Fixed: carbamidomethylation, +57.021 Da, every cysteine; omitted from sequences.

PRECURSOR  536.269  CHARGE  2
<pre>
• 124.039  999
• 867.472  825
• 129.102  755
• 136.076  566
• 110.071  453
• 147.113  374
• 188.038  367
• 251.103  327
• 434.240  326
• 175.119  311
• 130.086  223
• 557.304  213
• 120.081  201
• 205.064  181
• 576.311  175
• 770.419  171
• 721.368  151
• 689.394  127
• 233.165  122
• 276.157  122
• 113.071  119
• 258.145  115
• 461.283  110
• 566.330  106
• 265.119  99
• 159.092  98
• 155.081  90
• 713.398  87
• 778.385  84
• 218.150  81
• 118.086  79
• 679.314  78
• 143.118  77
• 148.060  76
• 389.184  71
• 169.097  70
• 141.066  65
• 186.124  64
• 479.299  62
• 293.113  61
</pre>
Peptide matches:
  GM(+15.99)PGFSFGKK, 99%
Elemental formula: C49H74N12O13S | Explained intensity: 41% | Backbone bonds with an ion: 6 of 9 | Neutral mass: 1070.523 Da | Order not shown by the fragments: G1-M2, F7-K9
Annotation:
| m/z | ion |
|---|---|
| 867.472 | y8+ |
| 129.102 | y1-H2O+ |
| 147.113 | y1+ |
| 434.240 | y8++ |
| 130.086 | y1-NH3+ |
| 120.081 | F immonium |
| 205.064 | b2+ |
| 770.419 | y7+ |
| 461.283 | y4-H2O+ |
| 566.330 | y5+ |
| 713.398 | y6+ |
| 389.184 | internal-PGFS |
| 141.066 | b2-CH4SO+ |
| 479.299 | y4+ |

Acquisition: Protein cleavage by trypsin. The mass spectrometer used was Orbitrap Exploris 480, with HCD as the fragmentation method.